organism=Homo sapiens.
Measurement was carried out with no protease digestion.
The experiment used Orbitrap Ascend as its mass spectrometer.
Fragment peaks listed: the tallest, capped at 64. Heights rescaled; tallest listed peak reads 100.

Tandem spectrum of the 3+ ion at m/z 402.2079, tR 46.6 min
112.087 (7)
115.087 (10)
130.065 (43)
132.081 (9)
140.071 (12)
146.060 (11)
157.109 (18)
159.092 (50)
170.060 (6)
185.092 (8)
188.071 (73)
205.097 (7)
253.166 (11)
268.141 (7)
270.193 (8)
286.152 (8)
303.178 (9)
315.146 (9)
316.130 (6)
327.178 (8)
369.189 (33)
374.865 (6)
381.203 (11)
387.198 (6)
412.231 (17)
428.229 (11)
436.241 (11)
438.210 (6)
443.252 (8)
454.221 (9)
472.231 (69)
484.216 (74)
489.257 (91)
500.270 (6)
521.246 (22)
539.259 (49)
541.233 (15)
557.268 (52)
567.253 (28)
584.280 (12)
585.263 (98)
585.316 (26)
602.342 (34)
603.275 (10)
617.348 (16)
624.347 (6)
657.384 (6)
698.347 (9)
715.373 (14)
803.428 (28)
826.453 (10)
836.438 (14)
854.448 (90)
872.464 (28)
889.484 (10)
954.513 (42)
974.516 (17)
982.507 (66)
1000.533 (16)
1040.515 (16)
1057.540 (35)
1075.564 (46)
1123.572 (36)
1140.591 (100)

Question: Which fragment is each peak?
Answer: 205.097: y1+ +W, 489.257: y3+ +RQ, 602.342: y4+ +L, 974.516: y7+ +RDT, 1075.564: y8+ +T, 387.198: b3+ +ETR, 603.275: b5+ +DT, 872.464: b7+ +LR, 315.146: y2-H2O+, 316.130: y2-NH3+, 472.231: y3-NH3+, 585.316: y4-NH3+, 369.189: b3-H2O+, 484.216: b4-H2O+, 585.263: b5-H2O+, 698.347: b6-H2O+, 854.448: b7-H2O+, 982.507: b8-H2O+, 270.193: int. LR, 112.087: Imm-R-NH3, 159.092: Imm-W

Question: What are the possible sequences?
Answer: ETRDTLRQW, probability 0.99

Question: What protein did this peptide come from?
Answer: Ras and Rab interactor 2 (RIN2, Q8WYP3), residues 763 to 771.

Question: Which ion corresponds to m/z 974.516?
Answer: The peak at m/z 974.516 comes from y7+, that is, the last 7 residues (RDTLRQW), charge 1+.

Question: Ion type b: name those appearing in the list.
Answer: b3, b5 and b7.